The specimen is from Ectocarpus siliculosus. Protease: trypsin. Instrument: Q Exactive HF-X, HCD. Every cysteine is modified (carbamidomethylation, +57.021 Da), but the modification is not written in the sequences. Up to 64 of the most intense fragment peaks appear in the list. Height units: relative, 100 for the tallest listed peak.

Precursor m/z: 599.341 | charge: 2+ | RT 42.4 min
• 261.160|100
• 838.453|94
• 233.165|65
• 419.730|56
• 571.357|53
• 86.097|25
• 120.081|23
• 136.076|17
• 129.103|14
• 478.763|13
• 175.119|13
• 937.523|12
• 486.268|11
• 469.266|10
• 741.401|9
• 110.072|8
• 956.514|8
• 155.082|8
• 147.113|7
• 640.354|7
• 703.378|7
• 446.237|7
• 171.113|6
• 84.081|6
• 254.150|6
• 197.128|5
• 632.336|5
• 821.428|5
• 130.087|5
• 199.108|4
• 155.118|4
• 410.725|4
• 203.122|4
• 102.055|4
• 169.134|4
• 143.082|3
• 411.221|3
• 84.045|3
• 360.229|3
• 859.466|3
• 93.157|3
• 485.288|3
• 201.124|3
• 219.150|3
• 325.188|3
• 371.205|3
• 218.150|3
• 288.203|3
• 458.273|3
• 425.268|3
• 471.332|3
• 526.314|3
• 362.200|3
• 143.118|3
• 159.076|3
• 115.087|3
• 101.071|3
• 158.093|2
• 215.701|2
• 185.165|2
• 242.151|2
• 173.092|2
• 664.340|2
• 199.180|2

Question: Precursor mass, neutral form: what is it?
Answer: 1196.667 Da, found by subtracting 1.00728 from the m/z and multiplying the difference by 2.

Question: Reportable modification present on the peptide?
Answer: No, there is none to report.

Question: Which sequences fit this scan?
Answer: {"LFVPTNTHIR": "very high, 99%"}

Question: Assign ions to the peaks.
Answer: 86.097 (immonium L/I), 110.072 (immonium H), 120.081 (immonium F), 158.093 (y1-NH3), 169.134 (int(VP-CO)), 171.113 (int(PT-CO)), 175.119 (y1), 197.128 (int(VP)), 199.108 (int(PT)), 233.165 (a2), 261.160 (b2), 288.203 (y2), 360.229 (b3), 362.200 (y6-H2O^2), 371.205 (y6^2), 410.725 (y7-H2O^2), 411.221 (y7-NH3^2), 419.730 (y7^2), 469.266 (y8^2), 526.314 (y4), 640.354 (y5), 664.340 (int(PTNTHI)), 741.401 (y6), 821.428 (y7-NH3), 838.453 (y7), 937.523 (y8)

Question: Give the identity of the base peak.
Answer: What appears at m/z 261.160 is b2, namely the first 2 residues (LF), charge 1+.

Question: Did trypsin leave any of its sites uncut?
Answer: No site was missed.

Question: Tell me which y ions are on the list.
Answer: y1, y2, y4, y5, y6, y7 and y8.

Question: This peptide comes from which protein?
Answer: cytochrome-c oxidase (cox2, A0A5K1KEN7), residues 1197 to 1206.